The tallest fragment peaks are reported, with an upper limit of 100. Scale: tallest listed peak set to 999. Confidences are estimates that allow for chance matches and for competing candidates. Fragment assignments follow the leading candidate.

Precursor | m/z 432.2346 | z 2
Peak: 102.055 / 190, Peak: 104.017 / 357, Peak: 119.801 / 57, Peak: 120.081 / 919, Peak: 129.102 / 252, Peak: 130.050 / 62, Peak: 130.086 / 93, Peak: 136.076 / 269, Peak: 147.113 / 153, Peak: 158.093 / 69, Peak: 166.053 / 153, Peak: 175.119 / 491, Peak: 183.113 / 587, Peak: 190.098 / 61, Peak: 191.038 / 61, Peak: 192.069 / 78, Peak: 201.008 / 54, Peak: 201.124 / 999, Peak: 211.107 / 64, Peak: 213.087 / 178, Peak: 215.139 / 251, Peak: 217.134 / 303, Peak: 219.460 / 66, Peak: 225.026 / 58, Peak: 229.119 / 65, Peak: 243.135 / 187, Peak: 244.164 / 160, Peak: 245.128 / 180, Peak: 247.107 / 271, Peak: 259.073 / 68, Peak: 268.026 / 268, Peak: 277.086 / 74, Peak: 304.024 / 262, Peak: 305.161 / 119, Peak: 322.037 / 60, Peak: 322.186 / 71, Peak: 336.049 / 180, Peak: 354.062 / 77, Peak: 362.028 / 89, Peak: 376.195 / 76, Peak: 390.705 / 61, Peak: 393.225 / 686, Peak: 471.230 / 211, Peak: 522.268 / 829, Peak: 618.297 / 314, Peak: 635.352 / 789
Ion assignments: 175.119 y1 +R, 322.186 y2 +F, 393.225 y3 +A, 522.268 y4 +E, 635.352 y5 +L, 229.119 b2 +EV, 158.093 y1-17, 305.161 y2-17, 376.195 y3-17, 211.107 b2-18, 102.055 a1, 201.124 a2, 215.139 internal-LE-28, 243.135 internal-LE, 120.081 Imm-F
Assignment: EVLEAFR
Estimated confidence: confident, 99%
Not ruled out: none
Mods: none
Formula: C39H62N10O12
Precursor mass error: -0.3 ppm
Matched intensity: 53%
Precursor neutral mass: 862.455 Da
Peptide ends: one end was not made by the enzyme
Order not fixed by the main ion series: E1-V2

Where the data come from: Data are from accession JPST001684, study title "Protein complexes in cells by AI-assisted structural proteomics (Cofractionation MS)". Organism of origin: Bacillus subtilis subsp. subtilis str. 168. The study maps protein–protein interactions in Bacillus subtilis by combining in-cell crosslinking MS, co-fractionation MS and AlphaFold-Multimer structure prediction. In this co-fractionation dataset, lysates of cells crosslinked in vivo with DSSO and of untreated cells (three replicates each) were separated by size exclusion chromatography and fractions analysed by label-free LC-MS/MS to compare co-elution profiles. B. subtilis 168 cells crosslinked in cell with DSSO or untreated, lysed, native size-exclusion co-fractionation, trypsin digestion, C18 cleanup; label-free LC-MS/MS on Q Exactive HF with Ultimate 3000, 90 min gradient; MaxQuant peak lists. Conditions of this sample: strain: 168. The protease here was trypsin.